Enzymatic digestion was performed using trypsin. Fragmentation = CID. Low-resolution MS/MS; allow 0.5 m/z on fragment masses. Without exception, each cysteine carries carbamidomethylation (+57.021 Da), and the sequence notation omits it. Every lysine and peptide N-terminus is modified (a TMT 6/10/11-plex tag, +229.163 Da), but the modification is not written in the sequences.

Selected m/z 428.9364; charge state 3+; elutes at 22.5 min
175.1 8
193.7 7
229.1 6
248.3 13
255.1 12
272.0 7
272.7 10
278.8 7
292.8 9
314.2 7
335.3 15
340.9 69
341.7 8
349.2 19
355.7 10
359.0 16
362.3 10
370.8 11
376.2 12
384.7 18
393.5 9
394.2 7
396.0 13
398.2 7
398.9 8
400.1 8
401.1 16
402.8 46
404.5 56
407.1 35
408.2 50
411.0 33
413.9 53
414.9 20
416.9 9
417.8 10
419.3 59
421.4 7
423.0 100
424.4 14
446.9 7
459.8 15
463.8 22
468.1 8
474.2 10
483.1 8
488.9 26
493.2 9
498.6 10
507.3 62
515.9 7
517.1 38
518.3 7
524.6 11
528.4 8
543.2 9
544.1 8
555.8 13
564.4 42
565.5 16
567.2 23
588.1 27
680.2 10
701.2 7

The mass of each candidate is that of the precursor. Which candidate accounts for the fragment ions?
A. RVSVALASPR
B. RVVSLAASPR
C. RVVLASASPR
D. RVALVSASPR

Option C. Count of matched b and y ions: 9 for A, 10 for B, 14 for C and 12 for D.

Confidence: confident, 99%
Labelled peaks:
175.1,y_1
193.7,b_1^2
272.0,y_2
292.8,b_3^2
349.2,b_4^2
359.0,y_3
384.7,b_5^2
419.3,b_6-H2O^2
423.0,precursor-H2O^3
463.8,b_7^2
507.3,b_8^2
517.1,y_5
555.8,b_9^2
567.2,b_3-NH3
588.1,y_6
701.2,y_7